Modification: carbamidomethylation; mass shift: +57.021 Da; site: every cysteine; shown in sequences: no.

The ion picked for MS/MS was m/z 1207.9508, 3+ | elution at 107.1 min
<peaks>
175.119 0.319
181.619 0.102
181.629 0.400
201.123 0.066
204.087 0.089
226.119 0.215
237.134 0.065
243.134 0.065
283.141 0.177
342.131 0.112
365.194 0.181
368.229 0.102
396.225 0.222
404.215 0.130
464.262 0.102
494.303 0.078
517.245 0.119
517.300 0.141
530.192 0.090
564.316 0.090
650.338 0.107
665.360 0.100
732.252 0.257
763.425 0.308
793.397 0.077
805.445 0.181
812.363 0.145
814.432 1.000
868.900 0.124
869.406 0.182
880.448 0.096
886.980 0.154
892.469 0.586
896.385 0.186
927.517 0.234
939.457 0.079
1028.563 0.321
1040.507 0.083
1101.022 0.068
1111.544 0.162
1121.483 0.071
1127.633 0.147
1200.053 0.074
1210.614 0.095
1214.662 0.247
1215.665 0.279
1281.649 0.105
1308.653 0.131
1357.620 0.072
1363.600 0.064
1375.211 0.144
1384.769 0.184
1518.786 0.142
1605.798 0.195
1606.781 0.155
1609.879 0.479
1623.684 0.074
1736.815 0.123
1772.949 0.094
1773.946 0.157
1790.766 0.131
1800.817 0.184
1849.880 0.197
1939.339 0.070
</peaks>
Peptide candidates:
1. VHQVWLEPEGMDSDLIYPQGLSVTLPAELQEK, probability 99%
Modified residues: none
Calculated mass: 3620.8073 Da
Precursor mass error: +6.4 ppm
Intensity explained: 62%
Backbone bonds with an ion: 18 of 31
Neutral mass: 3620.831 Da
Order not fixed by the main ion series: V1-H2, P8-D14, P18-Q19, G20-L21, P26-E28, Q30-K32
Ions assigned: 814.432 is y7, 892.469 is b7, 1609.879 is y15, 1028.563 is y9, 763.425 is b6, 1215.665 is y11 isotope, 1214.662 is y11, 927.517 is y8, 396.225 is int. PQGL, 226.119 is int. PQ, 1849.880 is b16, 1384.769 is y13, 869.406 is b15++ isotope, 805.445 is y15++, 365.194 is b3, 283.141 is int. PQG, 1773.946 is y16 isotope, 886.980 is y16++, 1127.633 is y10, 812.363 is b14++, 517.300 is y4, 1308.653 is y24-NH3++, 404.215 is y3, 868.900 is b15++, 650.338 is b5, 464.262 is b4, 1772.949 is y16, 564.316 is y10++, 530.192 is int. PEGMD, 201.123 is int. LS, 237.134 is b2, 243.134 is int. LE

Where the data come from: Material from Cricetulus griseus was analysed. Conditions of this sample: strain: CHO-K1GS (non-antibody producing); material: cell pellet; medium: CD FortiCHO with 4 mM L-glutamine; treatment: cycloheximide before harvest; dose: 100 µg/ml for 5 min; time: 96 h (exponential phase). Proteins were subjected to digestion with trypsin. Fragmentation: HCD; instrument: Orbitrap Eclipse.